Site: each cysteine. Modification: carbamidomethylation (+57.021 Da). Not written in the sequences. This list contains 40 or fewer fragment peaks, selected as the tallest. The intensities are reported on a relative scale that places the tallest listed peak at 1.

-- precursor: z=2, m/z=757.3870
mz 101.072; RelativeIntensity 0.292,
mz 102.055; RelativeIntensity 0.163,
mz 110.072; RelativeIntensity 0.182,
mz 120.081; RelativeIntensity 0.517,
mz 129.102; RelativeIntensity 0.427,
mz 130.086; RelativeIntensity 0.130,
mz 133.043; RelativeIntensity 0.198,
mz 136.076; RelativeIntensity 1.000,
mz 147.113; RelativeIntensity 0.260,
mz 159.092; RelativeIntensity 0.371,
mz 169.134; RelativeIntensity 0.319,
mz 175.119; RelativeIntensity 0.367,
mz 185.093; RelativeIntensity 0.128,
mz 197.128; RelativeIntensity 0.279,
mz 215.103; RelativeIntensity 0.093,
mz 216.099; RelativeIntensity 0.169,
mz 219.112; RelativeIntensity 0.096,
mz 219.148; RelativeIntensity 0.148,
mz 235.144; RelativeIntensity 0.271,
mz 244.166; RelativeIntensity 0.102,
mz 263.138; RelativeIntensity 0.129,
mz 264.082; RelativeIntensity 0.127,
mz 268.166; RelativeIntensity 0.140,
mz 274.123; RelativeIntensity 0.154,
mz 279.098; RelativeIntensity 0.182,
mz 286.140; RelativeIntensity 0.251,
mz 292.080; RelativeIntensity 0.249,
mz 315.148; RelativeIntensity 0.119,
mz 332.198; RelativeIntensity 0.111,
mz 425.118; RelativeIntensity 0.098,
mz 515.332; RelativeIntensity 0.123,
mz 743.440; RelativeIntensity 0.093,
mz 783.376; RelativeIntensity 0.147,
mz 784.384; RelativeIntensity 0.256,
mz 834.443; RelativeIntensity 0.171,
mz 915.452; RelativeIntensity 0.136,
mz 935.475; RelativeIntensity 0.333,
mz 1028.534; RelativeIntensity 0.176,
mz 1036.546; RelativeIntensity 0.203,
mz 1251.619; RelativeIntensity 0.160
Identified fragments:
imm. Y 136.076
imm. F 120.081
y(1) 175.119
imm. Q 101.072
a(2) 235.144
internal-GDL 286.140
y(9) 1036.546
y(7) 834.443
y(11) 1251.619
b(2) 263.138
y(4) 515.332
Possible identities:
1. YVSQTTFGDLNLR - 90%
Modified residues: none
Formula: C67H104N18O22
Calculated monoisotopic mass: 1512.7573 Da
Error: +1.4 ppm
Explained intensity: 39%
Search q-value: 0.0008
Taxon: Trypanosoma brucei
Measured neutral mass: 1512.759 Da
Order not fixed by the main ion series: Y1-V2, S3-Q4, F7-D9, L10-L12

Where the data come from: This sample is of Trypanosoma brucei origin. Experimental condition: material: cells; time: bloodstream form. Proteins were digested with trypsin. Instrument: Q Exactive. The software merged each recognised isotope cluster into one peak at charge 1.